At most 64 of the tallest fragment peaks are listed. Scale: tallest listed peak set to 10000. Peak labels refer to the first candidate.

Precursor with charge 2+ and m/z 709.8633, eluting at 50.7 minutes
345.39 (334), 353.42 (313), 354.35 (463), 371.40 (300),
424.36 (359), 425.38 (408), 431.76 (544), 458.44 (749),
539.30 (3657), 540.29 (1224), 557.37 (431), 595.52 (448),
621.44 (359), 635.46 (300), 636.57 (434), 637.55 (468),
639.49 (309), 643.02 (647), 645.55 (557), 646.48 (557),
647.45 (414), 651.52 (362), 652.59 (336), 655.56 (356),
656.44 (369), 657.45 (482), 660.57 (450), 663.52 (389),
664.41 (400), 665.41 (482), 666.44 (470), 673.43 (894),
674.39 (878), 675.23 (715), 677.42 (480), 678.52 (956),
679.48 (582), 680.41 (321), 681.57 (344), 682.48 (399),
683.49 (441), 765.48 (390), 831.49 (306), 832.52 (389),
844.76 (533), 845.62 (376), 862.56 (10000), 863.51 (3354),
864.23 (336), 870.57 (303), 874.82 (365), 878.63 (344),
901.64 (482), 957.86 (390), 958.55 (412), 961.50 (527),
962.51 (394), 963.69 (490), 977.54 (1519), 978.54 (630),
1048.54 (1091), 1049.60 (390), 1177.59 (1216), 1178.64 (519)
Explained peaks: y3 +LGR = 345.39, y4 +L = 458.44, y5 +Y = 621.44, y6 +G = 678.52, y7 +S = 765.48, y8 +P = 862.56, y9 +D = 977.54, y10 +A = 1048.54, y11 +E = 1177.59, b3 +QLE = 371.40, b5 +AD = 557.37, b9 = 961.50, b3-NH3 = 354.35, b4-H2O = 424.36, b4-NH3 = 425.38, b5-H2O = 539.30, y8 M+1 = 863.51, b9 M+1 = 962.51, y9 M+1 = 978.54, y10 M+1 = 1049.60, y11 M+1 = 1178.64
Proposed sequence: QLEADPSGYLLGR [99%]
PTMs: none | Formula: C62H99N17O21 | Monoisotopic mass: 1417.7201 Da | Error: -5.7 ppm | Explained intensity: 58% | Source protein: Mce/MlaD domain-containing protein (PP_0140, Q88RI9) | Protein positions: 292-304 | Taxon: Pseudomonas putida

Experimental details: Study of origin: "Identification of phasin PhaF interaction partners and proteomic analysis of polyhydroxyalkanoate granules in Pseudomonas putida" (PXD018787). Sample from Pseudomonas putida KT2440. The proteins had been digested by trypsin. Acquired on LTQ Orbitrap Velos with CID. Low-resolution MS/MS; allow 0.5 m/z on fragment masses.